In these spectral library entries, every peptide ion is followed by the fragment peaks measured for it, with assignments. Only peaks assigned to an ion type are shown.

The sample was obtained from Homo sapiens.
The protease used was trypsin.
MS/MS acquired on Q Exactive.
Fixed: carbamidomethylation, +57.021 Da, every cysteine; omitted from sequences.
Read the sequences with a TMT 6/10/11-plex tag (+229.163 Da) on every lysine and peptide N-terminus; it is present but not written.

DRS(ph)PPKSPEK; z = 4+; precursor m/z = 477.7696
peak 112.087 / 126 = immonium R-17 | peak 230.170 / 714 = intact tag | peak 251.152 / 718 = b2^2+ | peak 285.663 / 999 = b3-98^2+ | peak 301.689 / 83 = y3^2+ | peak 334.651 / 268 = b3^2+ | peak 345.196 / 307 = b1 | peak 376.275 / 358 = y1 | peak 414.260 / 60 = y7^3+ | peak 453.274 / 304 = precursor-98^4+ |
peak 453.525 / 166 = precursor-98^4+ M+1 | peak 455.318 / 69 = internal-PK | peak 484.272 / 63 = b2-17 | peak 487.307 / 62 = y2-18 | peak 505.317 / 187 = y2 | peak 523.833 / 182 = y5^2+ | peak 570.318 / 165 = b3-98 | peak 572.359 / 640 = y6^2+ | peak 602.370 / 409 = y3 | peak 620.885 / 484 = y7^2+ |
peak 689.401 / 300 = y4
Match confidence: firm

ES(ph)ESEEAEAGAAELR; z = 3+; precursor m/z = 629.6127
peak 112.087 / 77 = immonium R-17 | peak 158.092 / 231 = y1-17 | peak 173.092 / 232 = internal-EA-28 | peak 175.119 / 645 = y1 | peak 183.076 / 179 = internal-EA-18 | peak 199.071 / 147 = internal-ES-18 | peak 200.103 / 202 = internal-AGA | peak 201.086 / 442 = internal-EA | peak 217.081 / 120 = internal-ES | peak 230.170 / 311 = intact tag |
peak 241.081 / 211 = internal-EE-18 | peak 259.092 / 70 = internal-EE | peak 271.176 / 222 = y2-17 | peak 272.124 / 71 = internal-AEA | peak 288.202 / 999 = y2 | peak 329.145 / 97 = internal-AEAG | peak 331.218 / 106 = a1 | peak 359.212 / 248 = b1 | peak 417.245 / 129 = y3 | peak 428.233 / 274 = b2-98 |
peak 488.282 / 279 = y4 | peak 557.276 / 561 = b3-98 | peak 559.319 / 214 = y5 | peak 616.341 / 997 = y6 | peak 644.307 / 265 = b4-98 | peak 655.251 / 155 = b3 | peak 687.377 / 736 = y7 | peak 724.273 / 353 = b4-18 | peak 742.282 / 118 = b4 | peak 773.349 / 340 = b5-98 |
peak 798.408 / 88 = y8-18 | peak 816.418 / 264 = y8 | peak 853.316 / 223 = b5-18 | peak 871.326 / 243 = b5 | peak 887.456 / 139 = y9 | peak 902.391 / 411 = b6-98 | peak 973.429 / 159 = b7-98 | peak 1000.366 / 341 = b6 | peak 1071.409 / 98 = b7
Match confidence: firm

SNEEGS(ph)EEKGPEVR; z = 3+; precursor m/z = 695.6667
peak 112.087 / 179 = immonium R-17 | peak 157.108 / 79 = y1-18 | peak 158.092 / 182 = y1-17 | peak 175.118 / 856 = y1 | peak 230.169 / 999 = intact tag | peak 257.159 / 69 = y2-17 | peak 274.186 / 654 = y2 | peak 284.123 / 96 = internal-GPE | peak 317.201 / 180 = b1 | peak 431.244 / 115 = b2 |
peak 457.784 / 99 = y6^2+ | peak 500.280 / 66 = y4 | peak 522.304 / 87 = y7^2+ | peak 532.292 / 167 = a3 | peak 557.302 / 183 = y5 | peak 560.287 / 198 = b3 | peak 586.829 / 77 = y8^2+ | peak 661.335 / 98 = a4 | peak 663.006 / 407 = precursor-98^3+ | peak 663.342 / 711 = precursor-98^3+ M+1 |
peak 689.329 / 259 = b4 | peak 715.861 / 106 = b9-98^2+ | peak 744.368 / 76 = b10-98^2+ | peak 744.874 / 78 = b10-98^2+ M+1 | peak 746.350 / 82 = b5 | peak 857.418 / 178 = b12-98^2+
Match confidence: firm

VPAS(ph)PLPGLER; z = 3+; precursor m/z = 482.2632
peak 112.087 / 25 = immonium R-17 | peak 143.117 / 58 = internal-GL-28 | peak 155.081 / 246 = internal-PG | peak 158.092 / 48 = y1-17 | peak 171.112 / 55 = internal-GL | peak 175.118 / 305 = y1 | peak 215.138 / 25 = internal-LE-28 | peak 230.170 / 311 = intact tag | peak 243.134 / 35 = internal-LE | peak 268.165 / 100 = internal-LPG |
peak 286.163 / 131 = y5^2+ | peak 287.134 / 61 = y2-17 | peak 301.243 / 268 = a1 | peak 304.161 / 37 = y2 | peak 329.237 / 999 = b1 | peak 397.207 / 65 = internal-PGLE | peak 400.217 / 23 = y3-17 | peak 417.244 / 47 = y3 | peak 426.289 / 47 = b2 | peak 457.238 / 43 = y4-17 |
peak 469.332 / 47 = a3 | peak 474.266 / 377 = y4 | peak 497.328 / 63 = b3 | peak 553.307 / 26 = y5-18 | peak 554.292 / 116 = y5-17 | peak 566.348 / 511 = b4-98 | peak 571.318 / 959 = y5 | peak 663.401 / 31 = b5-98 | peak 684.400 / 34 = y6
Match confidence: firm

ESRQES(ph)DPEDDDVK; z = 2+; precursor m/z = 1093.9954
peak 230.170 / 596 = intact tag | peak 331.217 / 31 = a1 | peak 359.212 / 58 = b1 | peak 376.275 / 292 = y1 | peak 446.245 / 27 = b2 | peak 475.343 / 437 = y2 | peak 522.250 / 72 = b7-98^2+ | peak 572.183 / 40 = internal-PEDDD | peak 585.318 / 29 = b3-17 | peak 590.370 / 187 = y3 |
peak 602.345 / 78 = b3 | peak 702.409 / 25 = a4 | peak 705.396 / 186 = y4 | peak 730.403 / 31 = b4 | peak 807.838 / 35 = b12-98^2+ | peak 820.423 / 46 = y5 | peak 831.450 / 94 = a5 | peak 842.418 / 36 = b5-17 | peak 859.445 / 108 = b5 | peak 865.903 / 49 = y13-98^2+ |
peak 928.465 / 79 = b6-98 | peak 949.465 / 43 = y6 | peak 1028.509 / 65 = y7-18 | peak 1043.493 / 999 = b7-98 | peak 1045.005 / 240 = precursor-98^2+ | peak 1046.517 / 490 = y7 | peak 1384.609 / 60 = b10-98 | peak 1499.635 / 43 = b11-98 | peak 1614.680 / 70 = b12-98
Match confidence: firm

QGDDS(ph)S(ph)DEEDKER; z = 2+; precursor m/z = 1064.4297
peak 112.086 / 124 = immonium R-17 | peak 158.092 / 97 = y1-17 | peak 175.119 / 619 = y1 | peak 230.170 / 999 = intact tag | peak 330.233 / 292 = a1 | peak 358.228 / 402 = b1 | peak 415.249 / 117 = b2 | peak 530.276 / 435 = b3 | peak 644.390 / 101 = y3-17 | peak 645.302 / 633 = b4 |
peak 661.418 / 603 = y3 | peak 714.325 / 96 = b5-98 | peak 776.446 / 153 = y4 | peak 905.488 / 78 = y5 | peak 1016.515 / 82 = y6-18 | peak 1017.520 / 102 = y6-18 M+1 | peak 1034.526 / 213 = y6
Match confidence: firm